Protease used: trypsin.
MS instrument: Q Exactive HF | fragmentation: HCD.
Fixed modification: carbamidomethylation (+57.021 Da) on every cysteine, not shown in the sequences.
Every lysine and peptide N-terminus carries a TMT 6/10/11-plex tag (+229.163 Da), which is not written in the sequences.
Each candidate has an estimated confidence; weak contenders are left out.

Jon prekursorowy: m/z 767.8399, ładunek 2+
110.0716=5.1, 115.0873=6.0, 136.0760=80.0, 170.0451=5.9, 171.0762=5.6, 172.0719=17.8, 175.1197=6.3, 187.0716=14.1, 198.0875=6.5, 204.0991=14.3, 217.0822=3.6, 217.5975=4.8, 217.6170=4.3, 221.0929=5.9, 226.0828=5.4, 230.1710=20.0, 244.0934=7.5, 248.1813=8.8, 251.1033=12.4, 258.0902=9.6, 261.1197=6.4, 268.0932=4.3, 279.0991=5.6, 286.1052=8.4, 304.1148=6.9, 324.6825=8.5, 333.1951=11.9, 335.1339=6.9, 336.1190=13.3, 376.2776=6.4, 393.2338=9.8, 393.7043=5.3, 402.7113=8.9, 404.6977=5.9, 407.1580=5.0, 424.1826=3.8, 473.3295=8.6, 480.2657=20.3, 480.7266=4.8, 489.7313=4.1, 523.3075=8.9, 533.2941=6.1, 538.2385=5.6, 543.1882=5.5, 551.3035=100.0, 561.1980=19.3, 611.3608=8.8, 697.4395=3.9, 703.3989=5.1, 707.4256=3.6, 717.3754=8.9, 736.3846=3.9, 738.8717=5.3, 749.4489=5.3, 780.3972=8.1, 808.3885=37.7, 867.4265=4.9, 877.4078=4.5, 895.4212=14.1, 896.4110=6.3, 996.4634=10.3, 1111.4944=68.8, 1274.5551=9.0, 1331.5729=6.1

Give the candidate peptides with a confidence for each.
YSAPCSTDYGNA
Assignment confidence: 99%

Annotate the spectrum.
[(204.0991, "y2"), (261.1197, "y3"), (424.1826, "y4"), (393.2338, "b1"), (480.2657, "b2"), (551.3035, "b3"), (808.3885, "b5"), (895.4212, "b6"), (996.4634, "b7"), (1111.4944, "b8"), (1274.5551, "b9"), (1331.5729, "b10"), (187.0716, "y2-17"), (244.0934, "y3-17"), (407.1580, "y4-17"), (533.2941, "b3-18"), (877.4078, "b6-18"), (523.3075, "a3"), (780.3972, "a5"), (867.4265, "a6"), (172.0719, "int. GN"), (217.0822, "int. TD"), (221.0929, "int. YG"), (251.1033, "int. DY-28"), (258.0902, "int. PC"), (279.0991, "int. DY"), (286.1052, "int. STD-18"), (304.1148, "int. STD"), (335.1339, "int. YGN"), (336.1190, "int. DYG"), (561.1980, "int. PCSTD"), (136.0760, "immonium Y"), (230.1710, "tag ion")]

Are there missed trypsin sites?
Missed cleavages: none.